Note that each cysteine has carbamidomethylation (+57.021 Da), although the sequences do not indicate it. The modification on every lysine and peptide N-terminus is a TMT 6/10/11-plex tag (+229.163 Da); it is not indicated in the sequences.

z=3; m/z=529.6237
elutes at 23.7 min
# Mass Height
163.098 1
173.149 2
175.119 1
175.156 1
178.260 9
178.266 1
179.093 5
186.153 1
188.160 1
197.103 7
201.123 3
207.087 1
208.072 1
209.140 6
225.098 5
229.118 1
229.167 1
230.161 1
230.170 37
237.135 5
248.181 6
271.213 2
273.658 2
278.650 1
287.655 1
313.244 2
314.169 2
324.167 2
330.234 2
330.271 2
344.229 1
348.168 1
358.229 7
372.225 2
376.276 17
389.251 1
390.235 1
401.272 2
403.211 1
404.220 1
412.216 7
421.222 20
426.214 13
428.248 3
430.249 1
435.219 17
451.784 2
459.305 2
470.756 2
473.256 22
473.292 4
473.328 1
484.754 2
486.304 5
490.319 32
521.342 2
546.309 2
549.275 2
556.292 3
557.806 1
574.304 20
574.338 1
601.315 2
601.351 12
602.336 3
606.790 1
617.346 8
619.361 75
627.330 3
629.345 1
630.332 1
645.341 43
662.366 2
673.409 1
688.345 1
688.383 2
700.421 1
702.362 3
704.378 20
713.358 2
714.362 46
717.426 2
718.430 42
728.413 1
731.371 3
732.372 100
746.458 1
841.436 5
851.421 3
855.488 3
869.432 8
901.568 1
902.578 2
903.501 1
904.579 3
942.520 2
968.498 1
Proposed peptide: QDTASHVENK, 0.99
Formula: C61[13C]8H113N17[15N]2O23
Theoretical neutral mass: 1585.8466 Da
Mass error: +1.7 ppm
Explained intensity: 82%
Bonds covered: 9 of 9
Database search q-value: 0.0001
Protein: Condensin complex subunit 2 (Ncaph, A0A9J7JTW2)
Location: 446-455
Ions assigned: y1 376.276, y2 490.319, y3 619.361, y4 718.430, y5 855.488, y5²⁺ 428.248, y6 942.520, y8²⁺ 557.806, b1 358.229, b2 473.256, b3 574.304, b4 645.341, b5 732.372, b6 869.432, b6²⁺ 435.219, b7 968.498, b7²⁺ 484.754, b8²⁺ 549.275, y2-NH3 473.292, y3-H2O 601.351, y3-NH3 602.336, y4-H2O 700.421, b3-H2O 556.292, b4-H2O 627.330, b5-H2O 714.362, b6-H2O 851.421, b6-H2O²⁺ 426.214, a1 330.234, a3 546.309, a4 617.346, a5 704.378, a6 841.436, internal SH-CO 197.103, internal VE-CO 201.123, internal SH-H2O 207.087, internal HV-CO 209.140, internal SH 225.098, internal VE 229.118, internal HV 237.135, internal SHV 324.167, cleaved tag 230.170

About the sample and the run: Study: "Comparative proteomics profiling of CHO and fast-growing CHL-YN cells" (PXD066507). The sample was sourced from Cricetulus griseus. RIPA lysis, DTT/iodoacetamide, SP3 cleanup, on-bead trypsin digestion, TMT10plex labelling, pooling, basic reversed-phase fractionation into 24 fractions; nanoLC C18 90 min gradient, Orbitrap Fusion Lumos, data-dependent top-15 HCD MS2. Sample conditions: tmt channels: CHO-K1-IgG cells, CHL-YN-IgG cells, lung tissue (triplicates); fraction: 24. The peptides come from proteins digested with trypsin. Instrument: Orbitrap Fusion Lumos (fragmentation by HCD).